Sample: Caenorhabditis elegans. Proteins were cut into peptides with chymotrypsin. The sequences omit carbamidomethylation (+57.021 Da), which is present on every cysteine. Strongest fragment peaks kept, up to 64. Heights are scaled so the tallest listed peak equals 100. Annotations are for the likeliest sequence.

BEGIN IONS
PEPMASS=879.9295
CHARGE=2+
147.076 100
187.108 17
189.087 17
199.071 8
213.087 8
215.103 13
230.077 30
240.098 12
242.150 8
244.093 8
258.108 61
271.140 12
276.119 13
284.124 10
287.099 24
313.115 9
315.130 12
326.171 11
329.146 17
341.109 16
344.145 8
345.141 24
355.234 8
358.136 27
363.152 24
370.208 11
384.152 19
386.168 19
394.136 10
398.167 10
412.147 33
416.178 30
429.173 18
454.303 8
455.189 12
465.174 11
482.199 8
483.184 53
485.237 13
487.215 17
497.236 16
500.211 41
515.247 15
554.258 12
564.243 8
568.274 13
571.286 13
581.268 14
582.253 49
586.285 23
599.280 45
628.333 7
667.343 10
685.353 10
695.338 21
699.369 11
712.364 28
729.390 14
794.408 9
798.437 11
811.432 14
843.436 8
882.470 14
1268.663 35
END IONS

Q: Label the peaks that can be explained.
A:
147.076 y1
276.119 y2
363.152 y3
230.077 b2
287.099 b3
358.136 b4
429.173 b5
500.211 b6
599.280 b7
712.364 b8
811.432 b9
882.470 b10
258.108 y2-H2O
345.141 y3-H2O
515.247 y5-H2O
341.109 b4-NH3
412.147 b5-NH3
482.199 b6-H2O
483.184 b6-NH3
581.268 b7-H2O
582.253 b7-NH3
695.338 b8-NH3
794.408 b9-NH3
571.286 a7
187.108 VS internal
242.150 AAV internal
244.093 DGA internal
271.140 GAAA internal
315.130 DGAA internal
329.146 QEA internal
355.234 AAVI internal
416.178 ASQE internal

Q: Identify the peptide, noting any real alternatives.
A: NDGAAAVIVASQEAVSEQ, 99%

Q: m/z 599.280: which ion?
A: Ion: b7. m/z: 599.280. Corresponds to the first 7 residues (NDGAAAV), charge 1+.

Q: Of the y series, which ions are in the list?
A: y1, y2 and y3.

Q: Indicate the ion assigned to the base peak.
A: It is y1 at m/z 147.076: the last residue (Q), charge 1+.

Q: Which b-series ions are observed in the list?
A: b2, b3, b4, b5, b6, b7, b8, b9 and b10.